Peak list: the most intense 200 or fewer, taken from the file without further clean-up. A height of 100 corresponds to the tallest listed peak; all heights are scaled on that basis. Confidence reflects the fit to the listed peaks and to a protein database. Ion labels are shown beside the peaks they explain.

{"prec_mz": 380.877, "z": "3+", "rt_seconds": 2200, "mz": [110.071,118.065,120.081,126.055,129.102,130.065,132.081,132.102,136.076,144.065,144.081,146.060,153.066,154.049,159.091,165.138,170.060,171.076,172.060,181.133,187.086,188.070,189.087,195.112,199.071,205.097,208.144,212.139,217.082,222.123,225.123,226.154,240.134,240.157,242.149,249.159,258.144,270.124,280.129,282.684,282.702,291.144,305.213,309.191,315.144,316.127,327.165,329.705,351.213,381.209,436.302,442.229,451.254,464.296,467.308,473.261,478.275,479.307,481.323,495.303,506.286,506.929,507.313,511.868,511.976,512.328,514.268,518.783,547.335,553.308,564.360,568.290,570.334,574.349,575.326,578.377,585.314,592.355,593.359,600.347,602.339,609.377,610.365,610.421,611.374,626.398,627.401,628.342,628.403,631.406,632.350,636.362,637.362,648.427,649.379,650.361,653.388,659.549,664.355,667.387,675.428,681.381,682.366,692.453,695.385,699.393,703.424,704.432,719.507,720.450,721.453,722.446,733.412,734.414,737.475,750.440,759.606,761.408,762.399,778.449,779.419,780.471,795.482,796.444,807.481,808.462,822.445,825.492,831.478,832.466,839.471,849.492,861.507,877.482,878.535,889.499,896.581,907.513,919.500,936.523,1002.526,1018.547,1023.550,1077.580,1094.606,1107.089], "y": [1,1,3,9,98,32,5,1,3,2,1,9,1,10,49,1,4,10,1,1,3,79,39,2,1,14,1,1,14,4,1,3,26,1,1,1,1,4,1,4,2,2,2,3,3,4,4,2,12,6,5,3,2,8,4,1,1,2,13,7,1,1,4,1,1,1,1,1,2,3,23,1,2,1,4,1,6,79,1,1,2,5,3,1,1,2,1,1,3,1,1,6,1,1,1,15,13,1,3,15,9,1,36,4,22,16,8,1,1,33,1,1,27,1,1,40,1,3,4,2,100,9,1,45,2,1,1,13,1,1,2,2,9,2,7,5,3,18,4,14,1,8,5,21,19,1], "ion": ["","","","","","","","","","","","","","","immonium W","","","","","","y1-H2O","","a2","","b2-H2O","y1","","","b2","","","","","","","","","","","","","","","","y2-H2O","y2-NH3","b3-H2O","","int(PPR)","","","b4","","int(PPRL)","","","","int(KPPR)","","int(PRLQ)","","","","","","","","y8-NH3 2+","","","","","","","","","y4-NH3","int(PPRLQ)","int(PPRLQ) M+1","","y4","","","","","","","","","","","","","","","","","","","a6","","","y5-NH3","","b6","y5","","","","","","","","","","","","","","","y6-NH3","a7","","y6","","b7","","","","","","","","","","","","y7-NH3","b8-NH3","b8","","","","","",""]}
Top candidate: SEKPPRLQW
Estimated confidence: secure, 99%
Monoisotopic mass: 1139.6087 Da
Bond coverage: 7 of 8
Precursor neutral mass: 1139.609 Da

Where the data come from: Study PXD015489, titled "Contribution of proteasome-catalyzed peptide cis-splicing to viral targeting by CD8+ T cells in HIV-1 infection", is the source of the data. Organism(s): Homo sapiens. Sample details: strain: C8166; material: T cell line cells; treatment: uninfected; extract: HLA class I-bound peptides (W6/32 immunoprecipitation). Protease digestion: not performed. Analysis was carried out on Orbitrap Fusion Lumos.